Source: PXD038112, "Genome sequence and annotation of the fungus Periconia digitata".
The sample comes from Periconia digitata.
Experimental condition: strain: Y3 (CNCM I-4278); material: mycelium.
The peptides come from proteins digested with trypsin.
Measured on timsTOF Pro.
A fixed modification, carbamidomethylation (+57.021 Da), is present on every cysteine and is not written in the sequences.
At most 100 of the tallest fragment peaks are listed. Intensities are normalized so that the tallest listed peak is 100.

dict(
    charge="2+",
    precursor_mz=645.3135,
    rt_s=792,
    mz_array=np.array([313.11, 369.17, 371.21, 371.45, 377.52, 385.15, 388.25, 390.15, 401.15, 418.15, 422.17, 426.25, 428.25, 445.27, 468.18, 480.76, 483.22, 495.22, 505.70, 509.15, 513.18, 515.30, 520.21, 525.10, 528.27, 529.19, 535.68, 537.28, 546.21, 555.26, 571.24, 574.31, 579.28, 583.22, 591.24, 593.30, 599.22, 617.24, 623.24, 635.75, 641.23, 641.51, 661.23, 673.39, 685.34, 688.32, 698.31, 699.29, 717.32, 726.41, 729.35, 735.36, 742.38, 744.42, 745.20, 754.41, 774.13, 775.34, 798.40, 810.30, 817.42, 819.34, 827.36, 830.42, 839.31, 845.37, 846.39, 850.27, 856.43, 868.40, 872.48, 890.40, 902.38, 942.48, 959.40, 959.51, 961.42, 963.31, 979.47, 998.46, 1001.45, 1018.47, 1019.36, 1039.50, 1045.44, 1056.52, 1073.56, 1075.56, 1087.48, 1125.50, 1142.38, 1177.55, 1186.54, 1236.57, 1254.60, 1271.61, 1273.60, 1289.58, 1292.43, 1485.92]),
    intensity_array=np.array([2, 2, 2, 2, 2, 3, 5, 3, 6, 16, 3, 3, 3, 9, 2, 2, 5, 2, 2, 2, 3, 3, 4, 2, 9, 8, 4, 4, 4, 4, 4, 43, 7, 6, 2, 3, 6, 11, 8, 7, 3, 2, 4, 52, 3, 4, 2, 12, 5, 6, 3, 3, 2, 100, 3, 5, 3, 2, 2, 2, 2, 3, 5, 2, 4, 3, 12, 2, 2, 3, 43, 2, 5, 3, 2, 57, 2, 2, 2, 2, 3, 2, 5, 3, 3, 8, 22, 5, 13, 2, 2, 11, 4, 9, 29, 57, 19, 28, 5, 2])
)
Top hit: DTNSQAVEGLQK
Probability: 0.99
PTMs: none
Calculated monoisotopic mass: 1288.6259 Da
Mass error: -10.4 ppm
Intensity explained: 53%
Backbone bonds with an ion: 8 of 11
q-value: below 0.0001
Species: Periconia digitata
Measured neutral mass: 1288.612 Da
Residues whose order the peaks leave open: D1-T2, L10-K12
Peak labels: 744.42 (y7); 959.51 (y9); 673.39 (y6); 872.48 (y8); 574.31 (y5); 1073.56 (y10); 418.15 (b4); 699.29 (b7-NH3); 617.24 (b6); 445.27 (y4); 528.27 (y10-H2O²⁺); 529.19 (b5-NH3); 1056.52 (y10-NH3); 579.28 (y11-NH3²⁺); 726.41 (y7-H2O); 827.36 (b8-H2O); 388.25 (y3); 902.38 (b9); 546.21 (b5); 537.28 (y10²⁺); 428.25 (y4-NH3); 942.48 (y9-NH3); 845.37 (b8); 313.11 (b3-H2O); 698.31 (b7-H2O); 1125.50 (b11-H2O)